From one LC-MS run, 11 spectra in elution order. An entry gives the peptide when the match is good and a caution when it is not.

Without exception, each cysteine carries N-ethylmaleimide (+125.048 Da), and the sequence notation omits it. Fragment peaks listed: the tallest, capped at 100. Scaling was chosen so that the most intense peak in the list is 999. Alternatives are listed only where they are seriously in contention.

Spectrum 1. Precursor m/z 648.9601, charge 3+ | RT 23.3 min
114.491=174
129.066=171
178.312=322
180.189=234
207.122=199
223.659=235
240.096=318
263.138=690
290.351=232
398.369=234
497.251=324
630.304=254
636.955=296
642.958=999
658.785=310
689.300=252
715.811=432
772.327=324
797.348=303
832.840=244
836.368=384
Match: QQQQGHQQGQDANPHPF (0.60) or other (0.40)
Annotation: 240.096 (b2-17), 263.138 (y2), 497.251 (y4), 642.958 (precursor-18^3), 658.785 (b12-18^2), 689.300 (b6-18), 715.811 (b13-18^2), 772.327 (y14-17^2), 797.348 (y7), 836.368 (y15-17^2)

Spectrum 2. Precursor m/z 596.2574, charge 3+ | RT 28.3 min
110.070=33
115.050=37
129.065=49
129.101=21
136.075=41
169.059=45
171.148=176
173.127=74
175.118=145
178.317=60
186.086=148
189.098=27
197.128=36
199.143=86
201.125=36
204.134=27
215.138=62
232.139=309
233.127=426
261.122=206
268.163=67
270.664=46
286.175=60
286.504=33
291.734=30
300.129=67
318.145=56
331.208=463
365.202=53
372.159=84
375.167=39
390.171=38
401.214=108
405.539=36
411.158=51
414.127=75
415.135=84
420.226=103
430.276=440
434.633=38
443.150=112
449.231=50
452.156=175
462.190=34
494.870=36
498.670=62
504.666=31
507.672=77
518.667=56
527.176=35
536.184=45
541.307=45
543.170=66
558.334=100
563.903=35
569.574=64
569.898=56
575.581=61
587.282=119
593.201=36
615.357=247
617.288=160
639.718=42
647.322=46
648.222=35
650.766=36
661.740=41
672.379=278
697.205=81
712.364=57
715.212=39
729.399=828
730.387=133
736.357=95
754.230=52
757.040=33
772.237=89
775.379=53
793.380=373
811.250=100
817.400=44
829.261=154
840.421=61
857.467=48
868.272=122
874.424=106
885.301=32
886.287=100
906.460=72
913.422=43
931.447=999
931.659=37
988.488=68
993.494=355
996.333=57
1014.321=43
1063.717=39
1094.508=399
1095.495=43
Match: ELM(+15.99)EGDGTGQGGGQVVGR + an aluminium ion in place of three protons (+23.958 Da) (site open) (0.85) or other (0.15)
Annotation: 175.118 (y1), 232.139 (y2), 300.129 (internal GQGG), 331.208 (y3), 365.202 (y8^2), 372.159 (internal LM(+15.99)E-18), 390.171 (internal LM(+15.99)E), 414.127 (b3), 430.276 (y4), 449.231 (y10-17^2), 541.307 (y5-17), 543.170 (b4), 558.334 (y5), 615.357 (y6), 672.379 (y7), 697.205 (b6-18), 712.364 (y8-17), 715.212 (b6), 729.399 (y8), 754.230 (b7-18), 772.237 (b7), 840.421 (y9-17), 857.467 (y9)

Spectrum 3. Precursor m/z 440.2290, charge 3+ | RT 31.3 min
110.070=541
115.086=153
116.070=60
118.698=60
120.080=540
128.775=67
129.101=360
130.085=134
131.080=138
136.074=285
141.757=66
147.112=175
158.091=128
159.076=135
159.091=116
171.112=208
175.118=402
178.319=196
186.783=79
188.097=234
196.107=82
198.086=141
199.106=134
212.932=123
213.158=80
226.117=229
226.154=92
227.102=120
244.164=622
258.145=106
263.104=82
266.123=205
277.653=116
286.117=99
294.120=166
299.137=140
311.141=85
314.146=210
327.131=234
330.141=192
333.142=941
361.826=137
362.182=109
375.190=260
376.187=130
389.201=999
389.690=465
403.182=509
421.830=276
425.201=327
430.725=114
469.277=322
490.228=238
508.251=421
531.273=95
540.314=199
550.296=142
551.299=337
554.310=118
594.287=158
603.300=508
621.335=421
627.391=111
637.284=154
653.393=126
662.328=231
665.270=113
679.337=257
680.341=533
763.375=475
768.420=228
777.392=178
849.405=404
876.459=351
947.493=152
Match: HGAHFDLAPQPK selected as M+1 (0.99)
Annotation: 110.070 (imm. H), 120.080 (imm. F), 129.101 (y1-18), 130.085 (y1-17), 147.112 (y1), 226.154 (y2-18), 244.164 (y2), 266.123 (b3), 333.142 (b6^2), 375.190 (a4), 376.187 (internal FDL), 403.182 (b4), 425.201 (b8^2), 469.277 (y4), 540.314 (y5), 637.284 (a6), 653.393 (y6), 665.270 (b6), 768.420 (y7), 849.405 (b8)

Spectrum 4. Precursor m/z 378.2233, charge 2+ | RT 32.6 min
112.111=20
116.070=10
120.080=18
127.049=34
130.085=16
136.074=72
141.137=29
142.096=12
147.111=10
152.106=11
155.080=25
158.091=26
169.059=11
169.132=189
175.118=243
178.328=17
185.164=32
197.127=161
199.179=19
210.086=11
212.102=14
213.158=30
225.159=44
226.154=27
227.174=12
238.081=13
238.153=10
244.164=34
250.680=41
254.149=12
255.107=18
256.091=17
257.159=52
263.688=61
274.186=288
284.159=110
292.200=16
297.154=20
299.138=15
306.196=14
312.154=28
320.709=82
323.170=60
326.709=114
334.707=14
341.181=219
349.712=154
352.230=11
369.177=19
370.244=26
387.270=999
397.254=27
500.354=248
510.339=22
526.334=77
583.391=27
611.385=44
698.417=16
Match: GDT(-18.01)IIVR (0.80) or GD(-18.01)TIIVR (0.05)
The doubt is over which residue is modified.
Annotation under the best match: 158.091 (y1-17), 169.132 (internal T(-18.01)I-28), 175.118 (y1), 185.164 (internal IV-28), 197.127 (internal T(-18.01)I), 199.179 (internal II-28), 213.158 (internal IV), 227.174 (internal II), 238.081 (b3-18), 250.680 (y4^2), 256.091 (b3), 257.159 (y2-17), 274.186 (y2), 292.200 (y5^2), 312.154 (internal DT(-18.01)I), 341.181 (a4), 349.712 (y6^2), 369.177 (b4), 370.244 (y3-17), 387.270 (y3), 500.354 (y4), 583.391 (y5), 698.417 (y6)

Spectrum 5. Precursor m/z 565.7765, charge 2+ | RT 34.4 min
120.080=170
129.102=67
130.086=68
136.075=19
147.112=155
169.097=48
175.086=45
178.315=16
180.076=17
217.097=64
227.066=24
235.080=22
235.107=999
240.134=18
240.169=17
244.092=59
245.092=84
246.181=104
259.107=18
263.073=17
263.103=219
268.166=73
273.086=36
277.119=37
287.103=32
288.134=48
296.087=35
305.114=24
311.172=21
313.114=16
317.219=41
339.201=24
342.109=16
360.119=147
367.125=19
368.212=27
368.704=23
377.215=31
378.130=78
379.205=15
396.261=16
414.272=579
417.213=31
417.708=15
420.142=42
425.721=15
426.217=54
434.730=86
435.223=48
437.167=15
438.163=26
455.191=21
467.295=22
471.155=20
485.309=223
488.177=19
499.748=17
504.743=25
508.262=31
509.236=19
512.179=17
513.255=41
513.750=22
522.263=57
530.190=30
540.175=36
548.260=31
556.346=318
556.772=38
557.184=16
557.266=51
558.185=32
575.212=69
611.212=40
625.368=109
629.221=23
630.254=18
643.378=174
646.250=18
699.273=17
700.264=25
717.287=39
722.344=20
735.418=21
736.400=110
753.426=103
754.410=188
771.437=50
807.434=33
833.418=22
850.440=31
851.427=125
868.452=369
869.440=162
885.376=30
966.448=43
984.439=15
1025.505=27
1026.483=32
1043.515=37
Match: DFD(-18.01)QSAAPAVK (0.90)
Annotation: 120.080 (imm. F), 129.102 (y1-18), 130.086 (y1-17), 147.112 (y1), 169.097 (internal AP), 235.107 (a2), 240.134 (internal AAP), 245.092 (b2-18), 246.181 (y2), 263.103 (b2), 268.166 (internal PAV), 311.172 (internal AAPA), 313.114 (internal D(-18.01)QS), 317.219 (y3), 339.201 (internal APAV), 342.109 (b3-18), 360.119 (b3), 377.215 (y8-18^2), 396.261 (y4-18), 414.272 (y4), 425.721 (y9-18^2), 426.217 (y9-17^2), 434.730 (y9^2), 471.155 (b4-17), 485.309 (y5), 488.177 (b4), 499.748 (y10-17^2), 508.262 (y10^2), 556.346 (y6), 556.772 (precursor-18^2), 557.266 (precursor-17^2), 558.185 (b5-17), 575.212 (b5), 625.368 (y7-18), 629.221 (b6-17), 643.378 (y7), 646.250 (b6), 699.273 (b7-18), 700.264 (b7-17), 717.287 (b7), 753.426 (y8-18), 754.410 (y8-17), 771.437 (y8), 850.440 (y9-18), 851.427 (y9-17), 868.452 (y9), 885.376 (b9), 984.439 (b10)

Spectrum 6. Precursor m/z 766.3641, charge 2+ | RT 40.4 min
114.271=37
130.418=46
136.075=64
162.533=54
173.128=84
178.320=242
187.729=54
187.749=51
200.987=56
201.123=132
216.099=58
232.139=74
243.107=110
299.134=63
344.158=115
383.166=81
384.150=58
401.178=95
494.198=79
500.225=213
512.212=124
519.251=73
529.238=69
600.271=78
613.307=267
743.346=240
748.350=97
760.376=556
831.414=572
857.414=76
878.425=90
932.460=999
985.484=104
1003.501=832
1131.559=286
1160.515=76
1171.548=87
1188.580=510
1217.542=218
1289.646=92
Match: AGNTGQATAFIN(-17.03)GGNR (0.35) or AGNTGQATAFINGGN(-17.03)R (0.35) or other (0.30)
The doubt is over which residue is modified.
Annotation under the best match: 216.099 (internal NT), 243.107 (b3), 344.158 (b4), 383.166 (b5-18), 384.150 (b5-17), 401.178 (b5), 500.225 (y5), 512.212 (b6-17), 529.238 (b6), 600.271 (b7), 613.307 (y6), 743.346 (y7-17), 760.376 (y7), 831.414 (y8), 932.460 (y9), 985.484 (y10-18), 1003.501 (y10), 1131.559 (y11), 1171.548 (y12-17), 1188.580 (y12)

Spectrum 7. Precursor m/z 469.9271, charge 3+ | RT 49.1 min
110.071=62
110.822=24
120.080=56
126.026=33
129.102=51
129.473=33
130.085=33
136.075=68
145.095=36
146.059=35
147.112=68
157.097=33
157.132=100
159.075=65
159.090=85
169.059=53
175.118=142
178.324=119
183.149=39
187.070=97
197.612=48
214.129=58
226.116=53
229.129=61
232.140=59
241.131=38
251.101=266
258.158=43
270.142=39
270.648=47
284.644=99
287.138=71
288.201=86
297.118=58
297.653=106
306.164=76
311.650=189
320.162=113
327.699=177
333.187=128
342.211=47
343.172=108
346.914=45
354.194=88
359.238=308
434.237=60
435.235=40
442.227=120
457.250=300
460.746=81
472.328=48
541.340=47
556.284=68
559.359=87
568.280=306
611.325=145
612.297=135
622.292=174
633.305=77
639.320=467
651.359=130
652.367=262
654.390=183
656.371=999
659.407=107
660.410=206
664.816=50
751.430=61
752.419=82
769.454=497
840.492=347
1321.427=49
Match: GREPQALD(-18.01)SLAIR (0.60) or GREPQALDS(-18.01)LAIR (0.25)
The doubt is over which residue is modified.
Annotation under the best match: 175.118 (y1), 214.129 (b2), 226.116 (internal PQ), 284.644 (b5^2), 288.201 (y2), 311.650 (b6-17^2), 320.162 (b6^2), 342.211 (y3-17), 343.172 (b3), 359.238 (y3), 472.328 (y4), 541.340 (y5-18), 559.359 (y5), 568.280 (b5), 611.325 (a6), 622.292 (b6-17), 639.320 (b6), 656.371 (y6), 769.454 (y7), 840.492 (y8)

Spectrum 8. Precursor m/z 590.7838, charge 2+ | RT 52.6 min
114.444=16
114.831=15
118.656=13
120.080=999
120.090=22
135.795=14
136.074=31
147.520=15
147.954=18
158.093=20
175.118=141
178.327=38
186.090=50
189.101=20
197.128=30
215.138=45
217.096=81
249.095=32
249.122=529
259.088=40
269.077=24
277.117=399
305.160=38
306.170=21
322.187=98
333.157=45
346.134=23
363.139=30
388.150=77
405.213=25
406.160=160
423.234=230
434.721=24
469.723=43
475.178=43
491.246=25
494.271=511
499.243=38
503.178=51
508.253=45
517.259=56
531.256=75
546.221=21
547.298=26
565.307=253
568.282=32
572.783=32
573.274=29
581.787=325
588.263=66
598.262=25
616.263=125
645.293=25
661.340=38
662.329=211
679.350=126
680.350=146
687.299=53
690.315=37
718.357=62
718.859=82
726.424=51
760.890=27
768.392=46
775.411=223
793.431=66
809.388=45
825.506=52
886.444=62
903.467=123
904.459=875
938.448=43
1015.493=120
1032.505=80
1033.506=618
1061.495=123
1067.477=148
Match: FEEIN(-17.03)AATFR (0.65) or other (0.35)
Annotation: 120.080 (imm. F), 158.093 (y1-17), 175.118 (y1), 249.122 (a2), 277.117 (b2), 305.160 (y2-17), 322.187 (y2), 388.150 (b3-18), 406.160 (b3), 423.234 (y3), 494.271 (y4), 508.253 (y9-18^2), 517.259 (y9^2), 547.298 (y5-18), 565.307 (y5), 581.787 (precursor-18^2), 588.263 (a5), 616.263 (b5), 645.293 (y6-17), 662.329 (y6), 687.299 (b6), 775.411 (y7), 886.444 (y8-18), 904.459 (y8), 1015.493 (y9-18), 1033.506 (y9)

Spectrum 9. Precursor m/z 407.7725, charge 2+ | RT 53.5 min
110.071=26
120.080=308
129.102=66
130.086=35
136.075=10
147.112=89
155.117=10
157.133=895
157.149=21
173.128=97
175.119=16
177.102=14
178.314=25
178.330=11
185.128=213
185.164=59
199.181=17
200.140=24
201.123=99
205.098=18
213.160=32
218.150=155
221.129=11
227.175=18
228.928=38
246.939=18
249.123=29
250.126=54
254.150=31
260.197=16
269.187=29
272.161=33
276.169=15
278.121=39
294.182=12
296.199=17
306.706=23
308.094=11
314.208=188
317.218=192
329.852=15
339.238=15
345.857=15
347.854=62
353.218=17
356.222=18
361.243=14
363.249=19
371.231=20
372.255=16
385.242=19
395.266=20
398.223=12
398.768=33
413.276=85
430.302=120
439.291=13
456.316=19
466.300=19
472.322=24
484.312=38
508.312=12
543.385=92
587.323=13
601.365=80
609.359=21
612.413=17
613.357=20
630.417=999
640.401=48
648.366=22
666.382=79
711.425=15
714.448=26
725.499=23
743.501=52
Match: ALSLIVAK (0.99)
Annotation: 129.102 (y1-18), 130.086 (y1-17), 147.112 (y1), 157.133 (a2), 185.128 (b2), 185.164 (internal IV-28), 199.181 (internal LI-28), 200.140 (y2-18), 201.123 (y2-17), 213.160 (internal IV), 218.150 (y2), 227.175 (internal LI), 254.150 (b3-18), 272.161 (b3), 296.199 (internal LSL-18), 306.706 (y6-18^2), 314.208 (internal LSL), 317.218 (y3), 363.249 (y7-18^2), 372.255 (y7^2), 385.242 (b4), 398.768 (precursor-18^2), 413.276 (y4-17), 430.302 (y4), 543.385 (y5), 612.413 (y6-18), 630.417 (y6), 743.501 (y7)

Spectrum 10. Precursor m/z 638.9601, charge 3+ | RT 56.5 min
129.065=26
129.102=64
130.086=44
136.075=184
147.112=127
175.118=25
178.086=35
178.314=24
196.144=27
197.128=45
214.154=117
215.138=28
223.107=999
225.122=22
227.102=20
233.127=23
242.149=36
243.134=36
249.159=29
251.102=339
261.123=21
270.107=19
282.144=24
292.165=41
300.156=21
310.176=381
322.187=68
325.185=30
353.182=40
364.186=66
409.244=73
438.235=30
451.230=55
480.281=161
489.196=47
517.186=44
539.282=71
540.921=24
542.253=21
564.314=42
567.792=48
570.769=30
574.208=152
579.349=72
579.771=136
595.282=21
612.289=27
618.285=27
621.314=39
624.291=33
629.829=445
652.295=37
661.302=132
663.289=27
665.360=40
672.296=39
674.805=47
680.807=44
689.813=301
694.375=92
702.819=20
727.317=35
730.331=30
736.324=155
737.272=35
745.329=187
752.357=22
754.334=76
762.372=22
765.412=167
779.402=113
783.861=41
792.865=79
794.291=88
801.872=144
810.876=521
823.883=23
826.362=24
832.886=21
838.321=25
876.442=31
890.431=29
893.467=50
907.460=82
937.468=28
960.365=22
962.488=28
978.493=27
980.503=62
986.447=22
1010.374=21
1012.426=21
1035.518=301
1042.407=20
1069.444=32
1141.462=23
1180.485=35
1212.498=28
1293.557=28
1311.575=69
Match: SYIEGYTPSQADVAVYK plus an aluminium ion in place of three protons (+23.958 Da), site not determined (0.90)
Annotation: 129.102 (y1-18), 130.086 (y1-17), 136.075 (imm. Y), 147.112 (y1), 223.107 (a2), 251.102 (b2), 292.165 (y2-18), 310.176 (y2), 364.186 (b3), 409.244 (y3), 438.235 (y8-18^2), 480.281 (y4), 517.186 (b4), 539.282 (y10^2), 574.208 (b5), 579.349 (y5), 694.375 (y6), 737.272 (b6), 765.412 (y7), 823.883 (y15-18^2), 832.886 (y15^2), 838.321 (b7), 876.442 (y8-17), 893.467 (y8), 962.488 (y9-18), 980.503 (y9)

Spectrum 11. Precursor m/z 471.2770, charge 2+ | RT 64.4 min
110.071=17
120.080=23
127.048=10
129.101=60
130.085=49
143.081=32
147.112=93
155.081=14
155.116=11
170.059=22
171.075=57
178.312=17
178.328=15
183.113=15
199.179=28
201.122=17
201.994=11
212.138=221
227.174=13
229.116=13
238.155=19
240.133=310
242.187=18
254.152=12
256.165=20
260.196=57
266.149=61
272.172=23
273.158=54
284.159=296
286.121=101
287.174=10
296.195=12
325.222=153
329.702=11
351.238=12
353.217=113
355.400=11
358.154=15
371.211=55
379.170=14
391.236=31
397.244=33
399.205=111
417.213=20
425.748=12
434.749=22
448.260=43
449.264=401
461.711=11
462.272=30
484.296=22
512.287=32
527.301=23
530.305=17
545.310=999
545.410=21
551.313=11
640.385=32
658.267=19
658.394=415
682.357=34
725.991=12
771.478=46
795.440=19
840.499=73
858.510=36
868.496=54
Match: T(-18.01)SLLPGMLK (0.70) or TS(-18.01)LLPGMLK (0.20)
The doubt is over which residue is modified.
Annotation under the best match: 129.101 (y1-18), 130.085 (y1-17), 143.081 (a2), 147.112 (y1), 155.081 (internal PG), 171.075 (b2), 183.113 (internal SL-18), 199.179 (internal LL-28), 201.122 (internal SL), 227.174 (internal LL), 242.187 (y2-18), 256.165 (a3), 260.196 (y2), 266.149 (b3-18), 273.158 (y5^2), 284.159 (b3), 286.121 (internal PGM), 329.702 (y6^2), 391.236 (y3), 397.244 (b4), 399.205 (internal LPGM), 448.260 (y4), 462.272 (precursor-18^2), 545.310 (y5), 551.313 (b6), 658.394 (y6), 682.357 (b7), 771.478 (y7), 795.440 (b8), 840.499 (y8-18), 858.510 (y8)

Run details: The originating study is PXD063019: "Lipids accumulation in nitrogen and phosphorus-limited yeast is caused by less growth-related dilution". The study's record names Yarrowia lipolytica and Rhodotorula toruloides. Sample details: strain: IFO0880; material: cells; method: label-free data-dependent acquisition, Orbitrap Fusion Lumos. Protease used: trypsin. Note that fragmentation was by HCD.